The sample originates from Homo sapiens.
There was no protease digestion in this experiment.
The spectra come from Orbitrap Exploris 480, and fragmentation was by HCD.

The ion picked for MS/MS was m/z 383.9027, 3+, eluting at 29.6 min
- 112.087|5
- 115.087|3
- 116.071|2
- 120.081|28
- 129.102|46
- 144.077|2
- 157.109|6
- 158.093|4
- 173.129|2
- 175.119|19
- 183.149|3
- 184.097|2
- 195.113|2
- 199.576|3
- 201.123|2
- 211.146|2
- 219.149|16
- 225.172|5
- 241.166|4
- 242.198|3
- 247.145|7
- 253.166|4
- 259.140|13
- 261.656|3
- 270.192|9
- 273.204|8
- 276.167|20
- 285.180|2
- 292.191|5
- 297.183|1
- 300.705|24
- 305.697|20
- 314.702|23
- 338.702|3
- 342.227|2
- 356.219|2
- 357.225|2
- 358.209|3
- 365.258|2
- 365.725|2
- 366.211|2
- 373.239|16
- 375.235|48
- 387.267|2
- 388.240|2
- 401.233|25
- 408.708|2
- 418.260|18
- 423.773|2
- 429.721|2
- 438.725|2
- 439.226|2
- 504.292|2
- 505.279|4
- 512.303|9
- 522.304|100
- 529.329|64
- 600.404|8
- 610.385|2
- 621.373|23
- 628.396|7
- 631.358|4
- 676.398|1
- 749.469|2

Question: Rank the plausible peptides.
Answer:
#1 RLMKVFVTR: 0.99

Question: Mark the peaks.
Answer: 175.12 = y1, 276.17 = y2, 375.24 = y3, 522.30 = y4, 261.66 = y4++, 621.37 = y5, 749.47 = y6, 270.19 = b2, 401.23 = b3, 201.12 = b3++, 529.33 = b4, 628.40 = b5, 314.70 = b5++, 388.24 = b6++, 157.11 = y1-H2O, 158.09 = y1-NH3, 259.14 = y2-NH3, 357.23 = y3-H2O, 358.21 = y3-NH3, 504.29 = y4-H2O, 505.28 = y4-NH3, 253.17 = b2-NH3, 512.30 = b4-NH3, 610.39 = b5-H2O, 305.70 = b5-H2O++, 242.20 = a2, 373.24 = a3, 600.40 = a5, 219.15 = internal VF-CO, 247.15 = internal VF, 112.09 = imm(R-NH3), 120.08 = imm(F)

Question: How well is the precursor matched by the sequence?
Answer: The calculated value is m/z 383.9023, and the resulting error is +0.9 ppm.